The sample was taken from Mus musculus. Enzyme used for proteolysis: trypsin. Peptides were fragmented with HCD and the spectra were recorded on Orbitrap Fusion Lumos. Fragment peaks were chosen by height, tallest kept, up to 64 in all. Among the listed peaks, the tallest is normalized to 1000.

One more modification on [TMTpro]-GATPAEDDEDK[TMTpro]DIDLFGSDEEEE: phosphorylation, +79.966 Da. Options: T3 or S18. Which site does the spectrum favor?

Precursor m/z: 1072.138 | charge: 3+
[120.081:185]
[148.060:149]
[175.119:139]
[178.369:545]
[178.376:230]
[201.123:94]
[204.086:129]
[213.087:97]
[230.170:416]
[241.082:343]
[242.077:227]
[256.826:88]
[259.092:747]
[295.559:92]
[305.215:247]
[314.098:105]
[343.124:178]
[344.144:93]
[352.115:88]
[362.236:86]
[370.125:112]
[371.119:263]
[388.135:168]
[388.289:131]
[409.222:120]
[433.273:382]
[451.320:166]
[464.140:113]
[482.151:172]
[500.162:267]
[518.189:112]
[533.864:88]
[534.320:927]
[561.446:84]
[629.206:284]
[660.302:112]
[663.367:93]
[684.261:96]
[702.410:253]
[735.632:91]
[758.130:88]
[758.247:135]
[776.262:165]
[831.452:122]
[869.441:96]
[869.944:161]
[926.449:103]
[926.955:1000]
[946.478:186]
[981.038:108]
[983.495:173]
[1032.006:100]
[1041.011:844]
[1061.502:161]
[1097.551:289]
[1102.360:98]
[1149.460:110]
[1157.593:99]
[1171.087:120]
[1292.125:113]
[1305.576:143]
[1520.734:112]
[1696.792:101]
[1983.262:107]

The peptide is [TMTpro]-GATPAEDDEDK[TMTpro]DIDLFGS[Phospho]DEEEE; the site is S18. Ion(s) b_3 at 534.320, b_12^2 at 926.955 and b_14^2 at 1041.011: match for S18, no match for T3.

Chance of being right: 0.99
Ion assignments:
m/z 120.081: F immonium
m/z 148.060: y_1
m/z 259.092: y_2-H2O
m/z 305.215: intact tag
m/z 344.144: internal-DID
m/z 362.236: b_1
m/z 388.135: y_3-H2O
m/z 433.273: b_2
m/z 534.320: b_3
m/z 663.367: internal-DK[TMTpro]D
m/z 702.410: b_5
m/z 776.262: y_7-H3PO4
m/z 831.452: b_6
m/z 869.441: b_11^2
m/z 869.944: b_11^2+i
m/z 926.955: b_12^2
m/z 946.478: b_7
m/z 983.495: b_13^2
m/z 1032.006: b_14-H2O^2
m/z 1041.011: b_14^2
m/z 1061.502: b_8
m/z 1097.551: b_15^2
m/z 1171.087: b_16^2
m/z 1305.576: b_10